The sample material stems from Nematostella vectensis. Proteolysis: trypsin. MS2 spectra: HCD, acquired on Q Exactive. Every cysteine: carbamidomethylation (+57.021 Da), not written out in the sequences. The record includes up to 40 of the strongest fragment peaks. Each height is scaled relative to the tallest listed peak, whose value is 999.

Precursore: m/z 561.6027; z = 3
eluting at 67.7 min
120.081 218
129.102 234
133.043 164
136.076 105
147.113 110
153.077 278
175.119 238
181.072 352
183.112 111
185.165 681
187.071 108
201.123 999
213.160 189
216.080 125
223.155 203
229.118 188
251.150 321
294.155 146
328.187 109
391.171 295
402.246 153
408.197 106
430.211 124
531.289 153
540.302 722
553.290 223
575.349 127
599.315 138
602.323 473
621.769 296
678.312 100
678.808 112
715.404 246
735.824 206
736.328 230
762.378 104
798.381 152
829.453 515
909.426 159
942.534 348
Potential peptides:
1. LVDLGEEEAEKYCK 0.90
Mods: only the fixed ones; Calculated mass: 1681.7869 Da; Explained intensity: 27%; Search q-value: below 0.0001; From protein: Obg-like ATPase 1 (NEMVEDRAFT_v1g164749, A7S018); Position in protein: 263-276; Taxon: Nematostella vectensis; Order not fixed by the main ion series: L1-V2, G5-E8, A9-C13
Peak labels:
| m/z | ion |
|---|---|
| 147.11 | y1 |
| 798.38 | y6 |
| 621.77 | y10²⁺ |
| 678.31 | y11²⁺ |
| 735.82 | y12²⁺ |
| 213.16 | b2 |
| 328.19 | b3 |
| 129.10 | y1-H2O |
| 185.17 | a2 |
| 133.04 | immonium C(cam) |
| 136.08 | immonium Y |
| 678.81 | y11²⁺+i |
| 736.33 | y12²⁺+i |